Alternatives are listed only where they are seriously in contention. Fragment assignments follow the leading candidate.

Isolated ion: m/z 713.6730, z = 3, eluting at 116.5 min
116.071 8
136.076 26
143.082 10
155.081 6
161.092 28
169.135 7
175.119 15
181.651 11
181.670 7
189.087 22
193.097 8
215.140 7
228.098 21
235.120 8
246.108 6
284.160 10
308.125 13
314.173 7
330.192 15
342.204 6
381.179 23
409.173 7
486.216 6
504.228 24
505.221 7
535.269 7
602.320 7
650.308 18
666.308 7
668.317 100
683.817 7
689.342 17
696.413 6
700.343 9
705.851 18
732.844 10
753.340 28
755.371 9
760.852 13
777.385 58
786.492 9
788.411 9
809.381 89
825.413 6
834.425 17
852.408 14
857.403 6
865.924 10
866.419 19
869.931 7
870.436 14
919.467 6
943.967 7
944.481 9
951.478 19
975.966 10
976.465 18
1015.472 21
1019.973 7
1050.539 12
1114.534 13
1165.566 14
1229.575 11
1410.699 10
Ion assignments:
ion	m/z
y1 +R	175.119
y4 +NM(ox)V	535.269
y5 +M	666.308
y6 +S	753.340
y7 +V	852.408
y8 +Y	1015.472
y9 +V	1114.534
y10 +D	1229.575
y11 2+ +H	683.817
y13 2+ +GP	760.852
y14 2+ +P	809.381
y15 2+ +L	865.924
y17 2+ +GY	975.966
b2 +TS	189.087
b3 +G	246.108
b4 +Y	409.173
y6-CH4SO	689.342
y7-CH4SO	788.411
y8-CH4SO	951.478
y9-CH4SO	1050.539
y10-CH4SO	1165.566
y14-CH4SO 2+	777.385
y15-NH3 2+	857.403
y17-CH4SO 2+	943.967
b3-H2O	228.098
b8-H2O	755.371
a2	161.092
a4	381.179
int PG	155.081
int PH	235.120
int SGY	308.125
immonium Y	136.076
y15 2+ isotope	866.419
y17 2+ isotope	976.465
First choice: TSGYLPGPHDVYVSMNM(ox)VR
Estimated confidence: 0.95
Other contenders: TSGYLPGPHDVYVSM(ox)NMVR (0.05)
The fragments leave the site open.
Modifications: oxidation on M17; Elemental formula: C93H143N25O29S2; Monoisotopic mass: 2137.9925 Da; Precursor mass error: +2.2 ppm; Intensity explained: 61%; From protein: Transcription termination factor Rho (rho, P9WHF3); Organism: Mycobacterium tuberculosis; Neutral mass: 2137.997 Da

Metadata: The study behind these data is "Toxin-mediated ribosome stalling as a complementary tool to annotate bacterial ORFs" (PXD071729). Material from Mycobacterium tuberculosis H37Rv was analysed. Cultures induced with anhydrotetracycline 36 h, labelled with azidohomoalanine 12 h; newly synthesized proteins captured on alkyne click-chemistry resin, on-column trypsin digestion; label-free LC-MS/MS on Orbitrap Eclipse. Proteins were proteolysed with trypsin. Recorded on Orbitrap Eclipse.